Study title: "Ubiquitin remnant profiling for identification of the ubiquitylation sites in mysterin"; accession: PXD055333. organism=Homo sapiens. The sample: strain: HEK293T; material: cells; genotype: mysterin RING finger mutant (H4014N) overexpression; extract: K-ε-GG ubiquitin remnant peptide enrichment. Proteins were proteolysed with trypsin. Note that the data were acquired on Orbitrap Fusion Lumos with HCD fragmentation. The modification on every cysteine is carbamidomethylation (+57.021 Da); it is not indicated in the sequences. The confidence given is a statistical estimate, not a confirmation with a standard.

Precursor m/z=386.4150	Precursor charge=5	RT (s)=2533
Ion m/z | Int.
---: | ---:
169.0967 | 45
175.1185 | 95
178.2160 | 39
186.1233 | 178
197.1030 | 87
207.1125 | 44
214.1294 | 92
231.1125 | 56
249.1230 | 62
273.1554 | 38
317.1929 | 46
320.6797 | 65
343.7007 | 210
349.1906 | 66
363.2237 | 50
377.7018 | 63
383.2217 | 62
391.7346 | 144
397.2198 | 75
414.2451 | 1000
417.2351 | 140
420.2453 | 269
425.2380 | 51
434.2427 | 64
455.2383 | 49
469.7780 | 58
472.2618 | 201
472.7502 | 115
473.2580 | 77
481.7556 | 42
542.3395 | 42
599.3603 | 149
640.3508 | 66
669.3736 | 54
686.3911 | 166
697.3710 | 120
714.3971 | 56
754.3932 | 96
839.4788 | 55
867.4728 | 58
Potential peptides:
1. GRPSGK[GG]GIVEFSGKPAAR: 0.99
Monoisotopic mass: 1927.0388 Da
Mass error: -0.1 ppm
Neutral mass: 1927.039 Da
Annotation: int PA = 169.0967, y1 = 175.1185, int GK = 186.1233, b2-NH3 = 197.1030, b2 = 214.1294, int SGK = 273.1554, y3 = 317.1929, y7++ = 343.7007, b6++ = 349.1906, b7++ = 377.7018, y4-NH3 = 397.2198, y4 = 414.2451, y8++ = 417.2351, b8-H2O++ = 425.2380, b8++ = 434.2427, b5 = 455.2383, y9-H2O++ = 472.7502, y9++ = 481.7556, y5 = 542.3395, y6 = 599.3603, y7-NH3 = 669.3736, y7 = 686.3911, b6 = 697.3710, b7 = 754.3932, a8 = 839.4788, b8 = 867.4728